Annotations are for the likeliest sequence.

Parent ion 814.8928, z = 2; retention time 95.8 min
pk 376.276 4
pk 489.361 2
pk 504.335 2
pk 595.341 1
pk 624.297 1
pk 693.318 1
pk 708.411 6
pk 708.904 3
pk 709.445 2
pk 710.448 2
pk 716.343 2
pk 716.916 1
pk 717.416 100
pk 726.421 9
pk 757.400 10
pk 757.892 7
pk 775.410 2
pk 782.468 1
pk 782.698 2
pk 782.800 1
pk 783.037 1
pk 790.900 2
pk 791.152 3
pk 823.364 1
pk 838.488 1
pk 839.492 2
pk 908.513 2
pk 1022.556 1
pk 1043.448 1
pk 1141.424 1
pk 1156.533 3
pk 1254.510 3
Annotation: 376.276 = y1, 489.361 = y2, 624.297 = b3, 693.318 = b4-98, 709.445 = y4, 838.488 = y5
Peptide candidates: {"[TMT6plex]-S[Phospho]LNS[Phospho]EGYIK[TMT6plex]": "90%"}
Formula: C60[13C]8H113N13[15N]2O26P2 | Precursor error: +2.8 ppm | Matched intensity: 7% | Bonds covered: 5 of 8 | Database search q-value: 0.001 | Neutral mass: 1627.771 Da

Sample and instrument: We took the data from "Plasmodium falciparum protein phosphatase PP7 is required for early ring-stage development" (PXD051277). Source species: Plasmodium falciparum 3D7. Experimental condition: strain: 3D7 DiCre PP7-HA:loxP; material: schizonts (saponin-lysed parasite pellet); medium: RPMI 1640 with Albumax II in human erythrocytes; extract: SMOAC phosphopeptide enrichment, basic reversed-phase fractionation; tmt channels: vehicle (DMSO) vs rapamycin-induced PP7 disruption, 5 each; fraction: fraction 4. Digest: trypsin. For these measurements the instrument was Orbitrap Eclipse and fragmentation was done by CID.